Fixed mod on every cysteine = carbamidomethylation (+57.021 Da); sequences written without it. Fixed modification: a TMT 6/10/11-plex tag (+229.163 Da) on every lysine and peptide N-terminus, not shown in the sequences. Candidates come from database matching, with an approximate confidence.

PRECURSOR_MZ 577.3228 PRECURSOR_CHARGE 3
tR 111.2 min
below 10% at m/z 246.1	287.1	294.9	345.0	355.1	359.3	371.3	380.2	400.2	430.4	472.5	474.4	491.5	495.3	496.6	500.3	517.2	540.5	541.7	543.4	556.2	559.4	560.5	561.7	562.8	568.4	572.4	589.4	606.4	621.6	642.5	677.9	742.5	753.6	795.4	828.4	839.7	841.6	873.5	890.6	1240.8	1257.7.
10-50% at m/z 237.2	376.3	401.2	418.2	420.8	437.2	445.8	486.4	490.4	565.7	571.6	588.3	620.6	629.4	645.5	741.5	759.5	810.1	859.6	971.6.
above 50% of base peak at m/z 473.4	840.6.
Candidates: {"SLPDVVMNGDPK": 0.99}
Molecular formula: C70[13C]8H130N16[15N]2O23S
Calculated mass: 1728.9486 Da
Bonds covered: 9 of 11
Taxon: Homo sapiens
Neutral mass: 1728.947 Da
Annotation: y1 at 376.3, y2 at 473.4, y2^2+ at 237.2, y3 at 588.3, y3^2+ at 294.9, y4 at 645.5, y5 at 759.5, y5^2+ at 380.2, y6 at 890.6, y6^2+ at 445.8, y7^2+ at 495.3, b2 at 430.4, b4 at 642.5, b5 at 741.5, b6 at 840.6, b6^2+ at 420.8, b7 at 971.6, b8^2+ at 543.4, b10 at 1257.7, b10^2+ at 629.4, b11^2+ at 677.9, y1-NH3 at 359.3, y6-NH3 at 873.5, b10-H2O^2+ at 620.6, b7^2+ or y7-H2O^2+ at 486.4, y2 iso1 at 474.4, b6 iso1 at 841.6

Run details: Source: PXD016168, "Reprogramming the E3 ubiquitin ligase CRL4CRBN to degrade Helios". The sample material stems from Homo sapiens. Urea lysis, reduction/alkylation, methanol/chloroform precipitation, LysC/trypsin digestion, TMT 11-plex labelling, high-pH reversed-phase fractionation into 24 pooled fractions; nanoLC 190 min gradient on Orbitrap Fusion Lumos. The sample: run type: fraction series; strain: Jurkat; material: cells; health: T-cell acute lymphoblastic leukemia cell line; time: 4 hours; tmt channels: vehicle (DMSO) x3, ALV1 1 µM, ALV2 1 µM; fraction: 12. Peptides were produced with trypsin as the protease. Peptides were fragmented with CID and the spectra were recorded on Orbitrap Fusion Lumos. MS2 resolution: low (0.5 m/z tolerance).